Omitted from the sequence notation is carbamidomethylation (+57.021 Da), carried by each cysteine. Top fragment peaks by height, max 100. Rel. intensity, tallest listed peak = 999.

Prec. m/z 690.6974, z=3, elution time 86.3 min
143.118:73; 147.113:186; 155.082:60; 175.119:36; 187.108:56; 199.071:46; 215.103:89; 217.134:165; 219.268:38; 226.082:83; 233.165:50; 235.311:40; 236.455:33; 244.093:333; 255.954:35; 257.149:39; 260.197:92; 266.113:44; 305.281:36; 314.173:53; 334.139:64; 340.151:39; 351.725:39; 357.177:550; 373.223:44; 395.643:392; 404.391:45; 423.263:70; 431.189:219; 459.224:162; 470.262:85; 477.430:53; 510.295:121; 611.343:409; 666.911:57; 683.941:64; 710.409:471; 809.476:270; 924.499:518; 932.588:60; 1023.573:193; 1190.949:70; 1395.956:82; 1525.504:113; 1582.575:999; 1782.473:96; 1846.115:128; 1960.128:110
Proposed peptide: NELIFEGPFVDVVTSYIK - very strong
Modified residues: none; Formula: C98H148N20O29; Monoisotopic mass: 2069.0721 Da; Error: -0.8 ppm; Bonds covered: 12 of 17; Protein match: Putative vesicle-associated membrane protein (Vamp) (G4VKP4); Location: 15-32; Residues the ladder does not order: N1-E2, F5-F9
Marked peaks: 147.11: y1 | 155.08: internal GP | 187.11: internal VD-28 | 215.10: internal VD | 226.08: b2-18 | 244.09: b2 | 260.20: y2 | 314.17: internal VDV | 334.14: internal FEG | 340.15: b3-17 | 357.18: b3 | 423.26: y3 | 431.19: internal FEGP | 459.22: internal PFVD | 470.26: b4 | 510.30: y4 | 611.34: y5 | 710.41: y6 | 809.48: y7 | 924.50: y8 | 1023.57: y9

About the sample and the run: Sample: Schistosoma mansoni. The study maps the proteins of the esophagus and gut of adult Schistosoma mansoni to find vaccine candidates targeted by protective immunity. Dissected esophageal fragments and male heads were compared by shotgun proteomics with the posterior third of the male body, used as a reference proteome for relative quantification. Conditions of this sample: material: esophageal fragment; time: adult, 45 days after mouse infection. Protein cleavage by trypsin.